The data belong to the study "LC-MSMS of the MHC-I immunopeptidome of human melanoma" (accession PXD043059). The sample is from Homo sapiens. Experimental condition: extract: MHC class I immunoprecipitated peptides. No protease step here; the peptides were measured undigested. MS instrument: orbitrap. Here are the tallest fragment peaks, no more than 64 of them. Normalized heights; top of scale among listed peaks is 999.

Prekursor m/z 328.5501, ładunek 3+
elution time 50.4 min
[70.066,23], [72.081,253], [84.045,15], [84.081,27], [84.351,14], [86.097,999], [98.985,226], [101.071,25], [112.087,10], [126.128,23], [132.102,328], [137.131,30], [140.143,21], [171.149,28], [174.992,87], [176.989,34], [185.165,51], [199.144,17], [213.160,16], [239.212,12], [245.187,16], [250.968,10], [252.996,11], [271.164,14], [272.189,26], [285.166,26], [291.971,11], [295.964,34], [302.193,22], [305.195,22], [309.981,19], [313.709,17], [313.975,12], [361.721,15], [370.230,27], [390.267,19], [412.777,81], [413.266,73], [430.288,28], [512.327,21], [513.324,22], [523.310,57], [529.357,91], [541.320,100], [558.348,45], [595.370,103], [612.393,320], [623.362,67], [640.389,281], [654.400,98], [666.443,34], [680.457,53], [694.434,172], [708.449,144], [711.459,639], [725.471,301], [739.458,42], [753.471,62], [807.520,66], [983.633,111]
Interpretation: RQKQVVIL
Estimated confidence: firm
PTMs: none
Chemical formula: C44H82N14O11
Calculated mass: 982.6287 Da
Error: -0.3 ppm
Matched intensity: 64%
Bond coverage: 6 of 7
Protein: Uridine-cytidine kinase 2 (UCK2, Q9BZX2)
Position in protein: 52-59
Protein's organism: Homo sapiens
Observed mass: 982.628 Da
Order not fixed by the main ion series: R1-Q2
Labelled peaks:
132.102	y1
245.187	y2
285.166	b2
413.266	b3
541.320	b4
271.164	b4 2+
640.389	b5
739.458	b6
370.230	b6 2+
523.310	b4-H2O
623.362	b5-NH3
361.721	b6-NH3 2+
513.324	a4
612.393	a5
711.459	a6
983.633	p
171.149	internal VV-CO
185.165	internal VI-CO
199.144	internal VV
213.160	internal VI
72.081	immonium V
84.045	immonium Q-NH3
84.081	immonium K-NH3
86.097	immonium L/I
101.071	immonium Q
112.087	immonium R-NH3